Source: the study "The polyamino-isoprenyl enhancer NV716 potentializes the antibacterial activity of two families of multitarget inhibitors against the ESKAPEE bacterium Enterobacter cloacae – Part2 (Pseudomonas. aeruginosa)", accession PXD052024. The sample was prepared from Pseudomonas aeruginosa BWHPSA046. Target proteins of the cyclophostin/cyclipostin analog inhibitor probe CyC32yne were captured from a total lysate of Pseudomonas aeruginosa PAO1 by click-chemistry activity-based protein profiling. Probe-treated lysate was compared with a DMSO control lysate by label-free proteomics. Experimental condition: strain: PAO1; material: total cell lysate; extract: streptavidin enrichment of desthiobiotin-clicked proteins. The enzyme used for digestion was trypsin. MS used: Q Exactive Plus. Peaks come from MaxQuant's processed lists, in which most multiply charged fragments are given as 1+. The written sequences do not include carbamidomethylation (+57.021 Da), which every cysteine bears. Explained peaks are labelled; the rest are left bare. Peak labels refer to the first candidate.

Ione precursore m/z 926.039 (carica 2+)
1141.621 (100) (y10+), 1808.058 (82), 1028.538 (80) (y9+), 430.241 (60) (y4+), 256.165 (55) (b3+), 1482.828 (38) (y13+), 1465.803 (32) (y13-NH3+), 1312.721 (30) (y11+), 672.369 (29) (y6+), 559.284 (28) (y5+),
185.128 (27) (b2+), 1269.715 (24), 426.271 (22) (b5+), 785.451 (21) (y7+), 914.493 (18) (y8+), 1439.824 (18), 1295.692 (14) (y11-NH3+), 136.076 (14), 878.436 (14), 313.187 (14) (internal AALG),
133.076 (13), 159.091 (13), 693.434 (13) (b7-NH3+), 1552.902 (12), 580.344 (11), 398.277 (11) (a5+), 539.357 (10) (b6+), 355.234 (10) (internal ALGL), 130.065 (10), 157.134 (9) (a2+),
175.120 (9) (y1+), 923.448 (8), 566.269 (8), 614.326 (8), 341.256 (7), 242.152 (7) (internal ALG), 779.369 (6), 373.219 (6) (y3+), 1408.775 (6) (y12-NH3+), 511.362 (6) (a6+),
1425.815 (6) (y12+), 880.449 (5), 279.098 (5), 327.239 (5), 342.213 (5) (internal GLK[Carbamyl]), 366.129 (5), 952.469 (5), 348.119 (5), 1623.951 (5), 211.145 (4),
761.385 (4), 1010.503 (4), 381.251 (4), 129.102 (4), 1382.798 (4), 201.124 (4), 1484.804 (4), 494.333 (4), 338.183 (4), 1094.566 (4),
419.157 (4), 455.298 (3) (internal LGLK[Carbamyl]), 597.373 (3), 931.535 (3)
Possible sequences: {"IAALGLK[Carbamyl]LNELLEGPTR": "90%"}
Modifications: carbamylation on K7
Formula: C82H143N23O25
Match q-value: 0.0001
Residues the ladder does not order: I1-A2, P15-T16